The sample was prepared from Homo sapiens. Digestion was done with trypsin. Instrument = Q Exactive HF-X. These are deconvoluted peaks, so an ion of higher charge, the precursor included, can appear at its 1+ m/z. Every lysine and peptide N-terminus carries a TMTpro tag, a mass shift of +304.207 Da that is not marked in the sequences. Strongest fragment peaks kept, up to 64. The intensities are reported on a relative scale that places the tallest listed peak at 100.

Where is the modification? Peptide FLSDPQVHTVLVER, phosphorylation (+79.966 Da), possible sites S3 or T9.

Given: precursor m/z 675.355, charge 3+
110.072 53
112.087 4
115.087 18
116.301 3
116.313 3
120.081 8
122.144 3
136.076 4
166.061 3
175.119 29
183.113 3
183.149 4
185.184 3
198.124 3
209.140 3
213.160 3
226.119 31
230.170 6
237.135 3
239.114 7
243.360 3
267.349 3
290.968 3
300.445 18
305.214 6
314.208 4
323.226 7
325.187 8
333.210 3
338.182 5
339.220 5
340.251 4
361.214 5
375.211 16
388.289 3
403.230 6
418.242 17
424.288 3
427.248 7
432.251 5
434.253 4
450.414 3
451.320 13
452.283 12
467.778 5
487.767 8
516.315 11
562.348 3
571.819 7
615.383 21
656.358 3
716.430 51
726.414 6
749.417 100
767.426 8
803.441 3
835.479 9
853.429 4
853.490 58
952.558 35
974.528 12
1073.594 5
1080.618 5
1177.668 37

The modification sits at S3, so the peptide is FLS[Phospho]DPQVHTVLVER. The observation of y(6) at 716.430, y(7) at 853.490 and y(10) at 1177.668 is consistent with S3 and inconsistent with T9.

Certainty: confident
Assignments:
175.119  y(1)
403.230  y(3)
516.315  y(4)
615.383  y(5)
716.430  y(6)
853.490  y(7)
427.248  y(7)(2+)
952.558  y(8)
1080.618  y(9)
1177.668  y(10)
452.283  b(1)
835.479  y(7)-H2O
418.242  y(7)-H2O(2+)
467.778  y(8)-H2O(2+)
749.417  b(4)-H3PO4
974.528  b(6)-H3PO4
1073.594  b(7)-H3PO4
656.358  b(9)-H3PO4(2+)
424.288  a(1)
198.124  internal PQ-CO
209.140  internal VH-CO
213.160  internal VL
226.119  internal PQ
237.135  internal VH
239.114  internal HT
314.208  internal TVL
325.187  internal PQV
338.182  internal VHT
110.072  imm(H)
112.087  imm(R-NH3)
120.081  imm(F)
305.214  cleaved tag